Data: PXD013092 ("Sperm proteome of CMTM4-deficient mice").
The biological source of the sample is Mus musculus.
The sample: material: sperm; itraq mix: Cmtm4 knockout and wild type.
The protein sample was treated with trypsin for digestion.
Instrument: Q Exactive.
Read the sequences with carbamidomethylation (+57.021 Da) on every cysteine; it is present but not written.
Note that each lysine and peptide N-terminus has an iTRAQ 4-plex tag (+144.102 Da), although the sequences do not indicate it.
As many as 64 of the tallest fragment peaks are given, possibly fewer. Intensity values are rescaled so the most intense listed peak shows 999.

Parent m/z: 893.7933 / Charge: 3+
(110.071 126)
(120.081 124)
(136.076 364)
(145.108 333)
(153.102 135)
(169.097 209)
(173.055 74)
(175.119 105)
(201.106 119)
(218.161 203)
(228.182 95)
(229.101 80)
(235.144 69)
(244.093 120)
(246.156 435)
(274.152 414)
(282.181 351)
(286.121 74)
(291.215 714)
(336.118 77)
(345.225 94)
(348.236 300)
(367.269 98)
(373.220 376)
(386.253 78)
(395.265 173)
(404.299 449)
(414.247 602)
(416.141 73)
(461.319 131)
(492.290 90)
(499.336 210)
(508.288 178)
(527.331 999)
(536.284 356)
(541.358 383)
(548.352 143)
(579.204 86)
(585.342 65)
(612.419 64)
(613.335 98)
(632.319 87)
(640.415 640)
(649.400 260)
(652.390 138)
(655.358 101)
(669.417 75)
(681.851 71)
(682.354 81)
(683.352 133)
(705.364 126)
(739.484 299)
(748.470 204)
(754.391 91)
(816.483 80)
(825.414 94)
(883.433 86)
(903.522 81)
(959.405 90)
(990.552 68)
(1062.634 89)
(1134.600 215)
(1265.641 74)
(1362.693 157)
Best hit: TPALIVYGDQDPMGSSSFQHLK
How sure: 0.99
Error: -1.4 ppm | Backbone bonds with an ion: 15 of 21 | Neutral mass: 2678.358 Da
Annotation:
  527.331 b4
  291.215 y1
  640.415 b5
  414.247 b3
  404.299 y2
  246.156 b1
  541.358 y3
  136.076 Y immonium
  282.181 int PAL
  145.108 whole tag
  739.484 b6
  1134.600 y9
  499.336 a4
  169.097 int PA
  218.161 a1
  395.265 int PALI
  1362.693 y11
  652.390 y4-17
  110.071 H immonium
  120.081 F immonium
  244.093 int DQ
  201.106 int PM-28
  903.522 y6
  682.354 y11^2 M+1
  229.101 int PM
  816.483 y5
  386.253 a3
  336.118 int YGD
  669.417 y4
  286.121 int PMG
  173.055 int GD
  1265.641 y10
  416.141 int GDQD
  681.851 y11^2
  990.552 y7
  612.419 a5